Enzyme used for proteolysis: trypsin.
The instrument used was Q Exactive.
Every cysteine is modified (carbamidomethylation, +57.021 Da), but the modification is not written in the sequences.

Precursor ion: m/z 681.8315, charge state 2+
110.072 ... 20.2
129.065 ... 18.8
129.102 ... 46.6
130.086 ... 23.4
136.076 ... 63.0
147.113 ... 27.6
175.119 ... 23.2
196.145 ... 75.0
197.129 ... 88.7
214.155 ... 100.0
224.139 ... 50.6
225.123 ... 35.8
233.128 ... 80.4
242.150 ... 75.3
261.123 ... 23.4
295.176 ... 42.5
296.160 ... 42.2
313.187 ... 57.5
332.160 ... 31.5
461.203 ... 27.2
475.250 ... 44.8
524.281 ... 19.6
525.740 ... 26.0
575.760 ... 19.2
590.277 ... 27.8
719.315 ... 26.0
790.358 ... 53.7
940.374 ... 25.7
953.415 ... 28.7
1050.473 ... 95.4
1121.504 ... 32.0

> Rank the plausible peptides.
QLAPYAEDAQEK 0.99

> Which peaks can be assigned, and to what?
129.102,y1-H2O+
130.086,y1-NH3+
136.076,immonium Y
147.113,y1+
214.155,a2+
224.139,b2-H2O+
225.123,b2-NH3+
233.128,int(PY-CO)
242.150,b2+
261.123,int(PY)
295.176,b3-H2O+
296.160,b3-NH3+
313.187,b3+
332.160,int(APY)
461.203,int(PYAE)
475.250,y4+
525.740,y9++
590.277,y5+
719.315,y6+
790.358,y7+
953.415,y8+
1050.473,y9+
1121.504,y10+

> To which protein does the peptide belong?
Apolipoprotein A-IV (APOA4, F6RZ27), residues 225 to 236.